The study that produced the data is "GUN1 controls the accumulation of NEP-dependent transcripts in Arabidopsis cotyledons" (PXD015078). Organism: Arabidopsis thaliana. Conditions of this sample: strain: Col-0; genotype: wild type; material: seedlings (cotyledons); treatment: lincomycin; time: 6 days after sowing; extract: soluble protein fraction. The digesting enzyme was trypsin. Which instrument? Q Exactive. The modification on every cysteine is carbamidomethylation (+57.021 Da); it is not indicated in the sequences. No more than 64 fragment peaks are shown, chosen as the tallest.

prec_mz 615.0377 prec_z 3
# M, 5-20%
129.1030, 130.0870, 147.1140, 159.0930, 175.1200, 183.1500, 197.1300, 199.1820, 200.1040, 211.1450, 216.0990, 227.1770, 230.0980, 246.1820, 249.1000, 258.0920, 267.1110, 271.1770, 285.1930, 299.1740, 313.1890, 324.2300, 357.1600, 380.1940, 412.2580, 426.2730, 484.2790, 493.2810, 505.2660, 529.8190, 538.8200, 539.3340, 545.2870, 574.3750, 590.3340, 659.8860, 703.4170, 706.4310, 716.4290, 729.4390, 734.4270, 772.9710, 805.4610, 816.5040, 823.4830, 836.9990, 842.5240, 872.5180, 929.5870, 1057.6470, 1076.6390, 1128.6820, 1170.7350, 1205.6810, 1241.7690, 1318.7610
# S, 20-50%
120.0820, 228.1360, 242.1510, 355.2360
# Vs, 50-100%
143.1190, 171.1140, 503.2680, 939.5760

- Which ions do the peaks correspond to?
  m/z 503.2680: y4+
m/z 939.5760: y8+
m/z 143.1190: a2+
m/z 171.1140: b2+
m/z 228.1360: b3+
m/z 242.1510: internal GAL
m/z 355.2360: internal GALL
m/z 1205.6810: y10+
m/z 313.1890: internal AGAL
m/z 1076.6390: y9+
m/z 716.4290: y12++
m/z 258.0920: internal PC
m/z 267.1110: internal EH
m/z 836.9990: y15++
m/z 147.1140: y1+
m/z 200.1040: internal AGA
m/z 380.1940: internal IEH
m/z 538.8200: y9++
m/z 1318.7610: y11+
m/z 729.4390: y6+
m/z 129.1030: y1-H2O+
m/z 659.8860: y11++
m/z 357.1600: internal PCV
m/z 872.5180: y16++
m/z 227.1770: internal LL
m/z 211.1450: internal PL
m/z 271.1770: a4+
m/z 130.0870: y1-NH3+
m/z 199.1820: internal LL-CO
m/z 246.1820: y2+
m/z 324.2300: internal PLI
m/z 183.1500: internal PL-CO
m/z 299.1740: b4+
m/z 493.2810: internal LIEH
m/z 249.1000: internal EH-H2O
m/z 842.5240: y7+
m/z 772.9710: y13++
m/z 230.0980: internal PC-CO
m/z 412.2580: b5+

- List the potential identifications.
  1. VAGALLIEHPLILPCVK, 0.99